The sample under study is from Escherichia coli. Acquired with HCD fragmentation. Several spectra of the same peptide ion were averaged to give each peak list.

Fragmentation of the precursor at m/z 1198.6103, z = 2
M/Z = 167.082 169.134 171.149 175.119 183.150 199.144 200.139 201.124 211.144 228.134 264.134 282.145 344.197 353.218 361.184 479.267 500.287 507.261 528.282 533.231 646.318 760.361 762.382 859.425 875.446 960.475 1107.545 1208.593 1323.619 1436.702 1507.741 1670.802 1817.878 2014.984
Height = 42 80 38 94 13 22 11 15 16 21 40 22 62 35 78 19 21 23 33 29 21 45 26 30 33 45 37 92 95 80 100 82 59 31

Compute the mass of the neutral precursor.
2395.206 Da, the result of (m/z minus 1.00728) times 2.

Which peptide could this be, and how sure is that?
VVPSPVFYALDTFTVNLGDADR - confident, 99%

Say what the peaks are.
171.149 = a2; 175.119 = y1; 199.144 = b2; 200.139 = internal NL-CO; 201.124 = internal TV; 228.134 = internal NL; 264.134 = internal PSP-H2O; 282.145 = internal PSP; 344.197 = internal PVF; 361.184 = y3; 507.261 = internal PVFY; 528.282 = internal PSPVF; 533.231 = y5; 646.318 = y6; 760.361 = y7; 859.425 = y8; 960.475 = y9; 1107.545 = y10; 1208.593 = y11; 1323.619 = y12; 1507.741 = y14; 1670.802 = y15; 1817.878 = y16

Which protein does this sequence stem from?
Flagellar protein FliL (fliL, P0ABX8), residues 50 to 71.

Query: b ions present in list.
b2.

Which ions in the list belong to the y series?
y1, y3, y5, y6, y7, y8, y9, y10, y11, y12, y14, y15 and y16.